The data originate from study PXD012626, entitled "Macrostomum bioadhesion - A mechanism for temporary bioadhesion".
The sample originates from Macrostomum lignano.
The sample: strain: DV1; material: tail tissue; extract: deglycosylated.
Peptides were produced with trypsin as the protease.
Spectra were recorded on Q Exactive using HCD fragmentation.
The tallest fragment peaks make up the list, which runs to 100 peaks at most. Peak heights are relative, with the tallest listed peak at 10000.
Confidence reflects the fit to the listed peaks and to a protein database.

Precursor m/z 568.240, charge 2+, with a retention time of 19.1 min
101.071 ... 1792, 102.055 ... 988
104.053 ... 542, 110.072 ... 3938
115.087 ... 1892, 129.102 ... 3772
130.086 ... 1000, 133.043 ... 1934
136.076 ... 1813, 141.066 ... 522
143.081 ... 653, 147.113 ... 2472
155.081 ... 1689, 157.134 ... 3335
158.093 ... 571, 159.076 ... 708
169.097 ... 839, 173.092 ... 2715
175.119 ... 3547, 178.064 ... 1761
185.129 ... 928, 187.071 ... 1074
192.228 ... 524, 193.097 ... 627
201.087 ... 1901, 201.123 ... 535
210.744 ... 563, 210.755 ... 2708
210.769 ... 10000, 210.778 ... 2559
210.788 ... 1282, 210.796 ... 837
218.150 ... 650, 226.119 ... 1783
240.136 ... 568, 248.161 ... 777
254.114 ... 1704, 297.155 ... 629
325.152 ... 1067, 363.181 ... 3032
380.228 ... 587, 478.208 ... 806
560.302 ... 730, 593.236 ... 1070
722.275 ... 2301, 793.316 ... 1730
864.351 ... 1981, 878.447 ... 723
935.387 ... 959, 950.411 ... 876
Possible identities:
  EAAAAEDDGMR: very strong
Molecular formula: C43H70N14O20S
Backbone bonds with an ion: 8 of 10
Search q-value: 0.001
Taxon: Macrostomum lignano
Observed mass: 1134.465 Da
Fragment ions: 102.06 (a1); 104.05 (imm M); 158.09 (y1-17); 173.09 (a2); 175.12 (y1); 201.09 (b2); 254.11 (b3-18); 325.15 (b4-18); 363.18 (y3); 478.21 (y4); 593.24 (y5); 722.28 (y6); 793.32 (y7); 864.35 (y8); 935.39 (y9)